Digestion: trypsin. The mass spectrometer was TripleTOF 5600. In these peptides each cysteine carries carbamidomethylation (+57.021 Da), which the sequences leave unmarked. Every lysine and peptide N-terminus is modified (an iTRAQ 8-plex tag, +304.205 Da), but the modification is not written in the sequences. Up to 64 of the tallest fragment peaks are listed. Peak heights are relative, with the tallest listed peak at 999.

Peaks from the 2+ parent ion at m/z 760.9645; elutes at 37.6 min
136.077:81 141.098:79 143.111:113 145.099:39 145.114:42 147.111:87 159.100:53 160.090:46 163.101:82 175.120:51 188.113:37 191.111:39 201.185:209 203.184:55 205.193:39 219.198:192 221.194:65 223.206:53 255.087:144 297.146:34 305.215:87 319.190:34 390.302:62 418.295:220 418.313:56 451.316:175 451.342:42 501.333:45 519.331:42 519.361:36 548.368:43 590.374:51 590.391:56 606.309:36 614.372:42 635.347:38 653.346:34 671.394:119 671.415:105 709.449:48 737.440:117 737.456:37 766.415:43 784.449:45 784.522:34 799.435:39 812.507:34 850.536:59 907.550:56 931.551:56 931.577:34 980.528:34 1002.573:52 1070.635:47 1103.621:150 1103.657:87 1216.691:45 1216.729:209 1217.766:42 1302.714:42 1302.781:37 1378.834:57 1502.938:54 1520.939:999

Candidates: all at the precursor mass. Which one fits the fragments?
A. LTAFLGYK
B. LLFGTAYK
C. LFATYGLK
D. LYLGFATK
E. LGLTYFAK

Best fit: A
Ion matches (b and y): 12 for A, 6 for B, 5 for C, 4 for D and 4 for E.

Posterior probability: 0.99
Peak identities: 418.295 is b1 | 451.316 is y1 | 671.394 is y3 | 1103.657 is y7 | 136.077 is imm(Y) | 390.302 is a1 | 850.536 is b5 | 931.551 is y5 | 907.550 is b6 | 1002.573 is y6 | 590.374 is b3 | 709.449 is a4 | 1070.635 is b7 | 501.333 is b2-H2O | 614.372 is y2 | 737.456 is b4